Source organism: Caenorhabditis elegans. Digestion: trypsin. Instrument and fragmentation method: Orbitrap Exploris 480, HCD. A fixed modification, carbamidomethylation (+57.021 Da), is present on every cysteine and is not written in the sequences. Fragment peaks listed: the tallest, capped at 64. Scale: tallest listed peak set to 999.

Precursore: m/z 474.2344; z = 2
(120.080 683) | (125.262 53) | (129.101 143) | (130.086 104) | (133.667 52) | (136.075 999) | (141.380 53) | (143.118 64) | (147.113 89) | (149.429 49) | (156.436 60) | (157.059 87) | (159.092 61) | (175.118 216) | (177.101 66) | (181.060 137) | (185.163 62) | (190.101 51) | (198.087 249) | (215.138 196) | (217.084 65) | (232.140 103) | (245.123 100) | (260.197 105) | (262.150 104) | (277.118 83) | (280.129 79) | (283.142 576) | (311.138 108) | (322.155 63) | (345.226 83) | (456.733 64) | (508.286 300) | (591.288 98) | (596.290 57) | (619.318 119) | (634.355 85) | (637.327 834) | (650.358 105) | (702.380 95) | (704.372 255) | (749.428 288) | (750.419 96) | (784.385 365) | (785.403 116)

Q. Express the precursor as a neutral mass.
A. 946.454 Da, from (m/z − 1.00728) × 2.

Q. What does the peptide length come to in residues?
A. The peptide has 7 residues.

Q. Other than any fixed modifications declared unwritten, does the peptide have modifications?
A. Nope.

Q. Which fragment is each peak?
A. 175.118 (y1 +R) | 232.140 (y2 +G) | 345.226 (y3 +I) | 508.286 (y4 +Y) | 637.327 (y5 +E) | 311.138 (b2 +YF) | 619.318 (y5-H2O) | 283.142 (a2) | 277.118 (int. FE) | 120.080 (immonium F) | 136.075 (immonium Y)

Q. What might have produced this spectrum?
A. {"YFEYIGR": "secure, 99%"}

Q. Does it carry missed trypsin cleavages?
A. None.

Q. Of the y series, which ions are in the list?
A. y1, y2, y3, y4 and y5.